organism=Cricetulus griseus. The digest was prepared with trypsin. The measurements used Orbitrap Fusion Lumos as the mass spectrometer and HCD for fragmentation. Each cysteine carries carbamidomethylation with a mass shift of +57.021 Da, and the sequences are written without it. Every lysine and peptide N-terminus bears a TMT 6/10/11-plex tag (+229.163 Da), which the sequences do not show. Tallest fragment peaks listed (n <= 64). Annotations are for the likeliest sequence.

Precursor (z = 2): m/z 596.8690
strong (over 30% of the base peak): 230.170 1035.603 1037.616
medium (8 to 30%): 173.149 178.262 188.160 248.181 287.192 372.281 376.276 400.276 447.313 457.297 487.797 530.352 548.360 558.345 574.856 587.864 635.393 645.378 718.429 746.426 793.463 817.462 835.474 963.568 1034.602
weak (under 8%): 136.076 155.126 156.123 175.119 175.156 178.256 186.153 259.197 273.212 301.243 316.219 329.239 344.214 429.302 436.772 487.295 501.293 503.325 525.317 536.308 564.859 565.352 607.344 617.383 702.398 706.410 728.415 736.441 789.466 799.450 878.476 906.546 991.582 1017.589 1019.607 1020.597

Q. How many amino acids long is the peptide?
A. Its length is 8 residues.

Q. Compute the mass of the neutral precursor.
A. Neutral mass = 2 × (m/z − 1.00728) = 1191.723 Da.

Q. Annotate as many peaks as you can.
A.
| m/z | ion |
|---|---|
| 230.170 | tag ion |
| 376.276 | y_1 |
| 287.192 | b_1 |
| 793.463 | y_6 |
| 447.313 | y_2 |
| 635.393 | y_4 |
| 457.297 | b_3 |
| 645.378 | b_5 |
| 817.462 | b_7 |
| 400.276 | b_2 |
| 558.345 | b_4 |
| 746.426 | b_6 |
| 372.281 | a_2 |
| 548.360 | y_3 |
| 587.864 | precursor-H2O++ |
| 718.429 | y_5-H2O |
| 530.352 | y_3-H2O |
| 736.441 | y_5 |
| 906.546 | y_7 |
| 259.197 | a_1 |
| 789.466 | a_7 |
| 617.383 | y_4-H2O |
| 429.302 | a_3 |
| 728.415 | b_6-H2O |
| 799.450 | b_7-H2O |

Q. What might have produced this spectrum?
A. GLGTSTAK
Conf.: 0.99
Close rivals: none close

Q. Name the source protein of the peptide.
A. DNA topoisomerase 2 (Top2b, A0A098KXG8), residues 624 to 631.

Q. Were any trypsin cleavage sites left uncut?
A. Zero.

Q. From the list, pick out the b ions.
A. b1, b2, b3, b4, b5, b6 and b7.